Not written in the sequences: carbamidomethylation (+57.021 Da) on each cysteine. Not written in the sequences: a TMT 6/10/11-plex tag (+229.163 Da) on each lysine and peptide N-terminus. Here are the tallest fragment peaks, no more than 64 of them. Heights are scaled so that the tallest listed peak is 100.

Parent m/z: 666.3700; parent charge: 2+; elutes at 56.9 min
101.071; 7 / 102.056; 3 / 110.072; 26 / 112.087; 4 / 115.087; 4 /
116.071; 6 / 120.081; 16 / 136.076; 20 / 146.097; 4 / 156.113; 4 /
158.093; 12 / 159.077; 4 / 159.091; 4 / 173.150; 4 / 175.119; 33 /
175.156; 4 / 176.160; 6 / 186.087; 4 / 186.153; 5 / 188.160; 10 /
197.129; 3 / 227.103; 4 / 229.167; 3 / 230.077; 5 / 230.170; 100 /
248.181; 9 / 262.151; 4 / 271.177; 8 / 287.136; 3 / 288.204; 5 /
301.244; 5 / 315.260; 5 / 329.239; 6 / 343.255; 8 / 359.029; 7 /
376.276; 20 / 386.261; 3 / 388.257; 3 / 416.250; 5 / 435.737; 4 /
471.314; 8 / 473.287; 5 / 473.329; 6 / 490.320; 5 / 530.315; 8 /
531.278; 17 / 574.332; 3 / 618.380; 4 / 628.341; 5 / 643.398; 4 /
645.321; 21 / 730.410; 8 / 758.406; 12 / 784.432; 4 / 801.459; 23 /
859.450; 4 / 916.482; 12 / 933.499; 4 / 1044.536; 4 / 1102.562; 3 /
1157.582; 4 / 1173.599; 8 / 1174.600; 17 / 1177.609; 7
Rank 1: WDNLTGQLR
Confidence in the match: confident, 99%
Competing matches: none close
Modifications: only the fixed ones | Elemental formula: C56[13C]4H95N16[15N]O17 | Calculated mass: 1330.7196 Da | Precursor mass error: +4.4 ppm | Bond coverage: 8 of 8 | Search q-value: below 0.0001 | From protein: Dystonin (Dst, Q91ZU6) | Position in protein: 4648-4656 | Taxon: Mus musculus | Measured neutral mass: 1330.725 Da | Order not fixed by the main ion series: none
Labelled peaks: imm(Q) at 101.071, imm(R-17) at 112.087, y1-17 at 158.093, imm(W) at 159.091, y1 at 175.119, tag ion at 230.170, y2-17 at 271.177, internal TGQ at 287.136, y2 at 288.204, a1 at 388.257, b1 at 416.250, y4 at 473.287, b2 at 531.278, y5 at 574.332, b3 at 645.321, a4 at 730.410, b4 at 758.406, y7-17 at 784.432, y7 at 801.459, b5 at 859.450, b6 at 916.482, b7 at 1044.536

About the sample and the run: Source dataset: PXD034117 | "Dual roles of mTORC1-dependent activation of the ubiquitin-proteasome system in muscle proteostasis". Organism of origin: Mus musculus. Sample details: material: skeletal muscle. Peptides were generated by digestion with trypsin. Measured on Q Exactive HF.